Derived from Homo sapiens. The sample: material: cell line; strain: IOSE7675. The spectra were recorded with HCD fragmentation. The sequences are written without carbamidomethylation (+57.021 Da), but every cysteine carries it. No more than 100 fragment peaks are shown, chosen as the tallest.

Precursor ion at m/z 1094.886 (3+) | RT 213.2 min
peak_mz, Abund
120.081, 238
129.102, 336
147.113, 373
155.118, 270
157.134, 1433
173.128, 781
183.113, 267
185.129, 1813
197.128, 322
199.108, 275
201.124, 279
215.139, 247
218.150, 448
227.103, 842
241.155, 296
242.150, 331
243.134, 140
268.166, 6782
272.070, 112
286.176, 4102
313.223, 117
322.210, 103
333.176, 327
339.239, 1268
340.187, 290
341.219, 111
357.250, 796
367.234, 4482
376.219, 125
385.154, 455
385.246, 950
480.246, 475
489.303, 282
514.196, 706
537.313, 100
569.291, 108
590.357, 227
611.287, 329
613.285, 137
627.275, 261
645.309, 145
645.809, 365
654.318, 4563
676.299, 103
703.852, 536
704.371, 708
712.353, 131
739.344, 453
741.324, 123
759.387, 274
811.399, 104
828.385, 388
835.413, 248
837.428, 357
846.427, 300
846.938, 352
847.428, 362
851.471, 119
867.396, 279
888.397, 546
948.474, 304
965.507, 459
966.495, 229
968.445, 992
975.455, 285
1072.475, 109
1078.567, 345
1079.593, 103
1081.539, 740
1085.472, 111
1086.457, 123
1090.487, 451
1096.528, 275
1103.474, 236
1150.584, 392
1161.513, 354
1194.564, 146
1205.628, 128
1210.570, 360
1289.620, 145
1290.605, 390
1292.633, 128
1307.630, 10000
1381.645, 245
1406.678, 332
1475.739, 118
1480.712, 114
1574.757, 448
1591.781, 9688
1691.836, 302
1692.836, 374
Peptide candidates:
#1 (+42.01)-GFAPLTSRGSQQYRALTVPELTQQMFDAK, probability 90%
Mods: acetylation on the N-terminus
Formula: C145H228N40O45S
Observed mass: 3281.636 Da
Residues the ladder does not order: G1-R14, A15-T17
Assigned peaks: 120.081 immonium F; 129.102 y1-H2O; 147.113 y1; 157.134 int. AL-CO; 185.129 int. AL; 197.128 int. VP; 199.108 int. PE-CO; 201.124 y2-NH3; 215.139 int. LT; 218.150 y2; 227.103 int. PE; 243.134 int. EL; 268.166 int. ALT-H2O; 286.176 int. ALT; 333.176 y3; 340.187 int. PEL; 385.246 int. ALTV; 480.246 y4; 569.291 int. PELTQ; 611.287 y5; 645.309 y11-H2O(2+); 645.809 y11-NH3(2+); 654.318 y11(2+); 703.852 y12(2+); 739.344 y6; 837.428 y15-H2O(2+); 846.427 y15(2+); 867.396 y7; 968.445 y8; 1081.539 y9; 1210.570 y10; 1289.620 y11-H2O; 1290.605 y11-NH3; 1307.630 y11; 1406.678 y12; 1475.739 b26(2+); 1574.757 b14-NH3; 1591.781 b14; 1691.836 y15; 1692.836 y15 M+1